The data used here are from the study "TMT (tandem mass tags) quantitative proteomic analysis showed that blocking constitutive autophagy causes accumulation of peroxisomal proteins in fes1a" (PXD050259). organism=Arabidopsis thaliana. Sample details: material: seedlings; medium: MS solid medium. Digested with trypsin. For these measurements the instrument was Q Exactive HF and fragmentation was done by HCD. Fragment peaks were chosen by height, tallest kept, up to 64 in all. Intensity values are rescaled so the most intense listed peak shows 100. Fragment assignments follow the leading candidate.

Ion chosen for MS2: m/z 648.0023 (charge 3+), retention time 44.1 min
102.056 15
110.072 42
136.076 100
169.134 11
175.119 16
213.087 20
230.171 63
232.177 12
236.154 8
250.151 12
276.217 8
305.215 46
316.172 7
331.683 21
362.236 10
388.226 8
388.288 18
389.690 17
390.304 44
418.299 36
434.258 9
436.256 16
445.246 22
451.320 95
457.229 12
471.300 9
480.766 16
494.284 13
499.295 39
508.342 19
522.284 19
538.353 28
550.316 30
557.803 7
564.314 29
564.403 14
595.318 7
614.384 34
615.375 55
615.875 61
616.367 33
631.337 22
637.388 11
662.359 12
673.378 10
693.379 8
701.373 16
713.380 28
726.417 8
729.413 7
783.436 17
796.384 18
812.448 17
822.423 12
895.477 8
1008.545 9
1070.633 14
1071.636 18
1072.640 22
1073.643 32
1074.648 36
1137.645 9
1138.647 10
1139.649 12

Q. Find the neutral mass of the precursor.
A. The calculation (m/z − 1.00728) × 3 returns 1940.985 Da.

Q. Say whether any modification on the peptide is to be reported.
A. The answer is yes: a TMTpro tag on the N-terminus, oxidation on M5 and a TMTpro tag on K13.

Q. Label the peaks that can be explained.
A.
451.32 → y(1) +K[TMTpro]
538.35 → y(2) +S
726.42 → y(4) +GM
783.44 → y(5) +G
434.26 → b(1) +[TMTpro]-E
796.38 → b(5)
631.34 → b(4)-H2O
102.06 → immonium E
136.08 → immonium Y
305.22 → whole tag

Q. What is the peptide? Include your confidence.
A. {"[TMTpro]-EGGTM[Oxidation]VTYGGMSK[TMTpro]": 0.99}